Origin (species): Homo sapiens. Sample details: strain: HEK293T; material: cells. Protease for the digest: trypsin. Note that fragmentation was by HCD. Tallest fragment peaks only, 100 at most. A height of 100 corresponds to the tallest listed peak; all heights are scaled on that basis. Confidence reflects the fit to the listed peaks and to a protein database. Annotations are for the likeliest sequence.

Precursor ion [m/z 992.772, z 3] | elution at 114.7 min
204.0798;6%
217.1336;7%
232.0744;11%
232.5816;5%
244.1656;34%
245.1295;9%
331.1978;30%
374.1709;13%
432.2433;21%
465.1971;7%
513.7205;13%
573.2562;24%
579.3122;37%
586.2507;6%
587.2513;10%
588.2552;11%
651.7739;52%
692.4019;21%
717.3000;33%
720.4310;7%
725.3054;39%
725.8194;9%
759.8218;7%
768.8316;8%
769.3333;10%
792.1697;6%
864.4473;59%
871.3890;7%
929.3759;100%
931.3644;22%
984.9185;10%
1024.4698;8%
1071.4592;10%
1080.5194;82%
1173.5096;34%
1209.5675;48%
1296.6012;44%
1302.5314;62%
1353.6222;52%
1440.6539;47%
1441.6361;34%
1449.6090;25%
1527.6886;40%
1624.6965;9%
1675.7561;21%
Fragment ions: 244.1656 is y2, 331.1978 is y3, 432.2433 is y4, 579.3122 is y5, 692.4019 is y6, 864.4473 is y8, 1080.5194 is y10, 1209.5675 is y11, 1296.6012 is y12, 1353.6222 is y13, 1440.6539 is y14, 1527.6886 is y15, 1024.4698 is y19++, 232.0744 is b2, 588.2552 is b5, 717.3000 is b6, 929.3759 is b8, 465.1971 is b8++, 513.7205 is b9++, 1173.5096 is b10, 587.2513 is b10++, 1302.5314 is b11, 651.7739 is b11++, 1449.6090 is b12, 725.3054 is b12++, 768.8316 is b13++, 759.8218 is b13-H2O++, 204.0798 is a2, 217.1336 is internal PF-CO, 245.1295 is internal PF, 374.1709 is internal PFE, 586.2507 is internal PDPFE, 769.3333 is b13++ 13C
Putative peptide: AC[Carbamidomethyl]AEREPDPFEFSSGSESEGDIFTSPK, probability 99%
Molecular formula: C127H186N32O49S
Theoretical neutral mass: 2975.2767 Da
Bonds covered: 19 of 26
Organism: Homo sapiens
Neutral mass: 2975.294 Da
Order taken from the database: A1-C2, A3-R5, P7-D8, S18-E19, G20-D21, P26-K27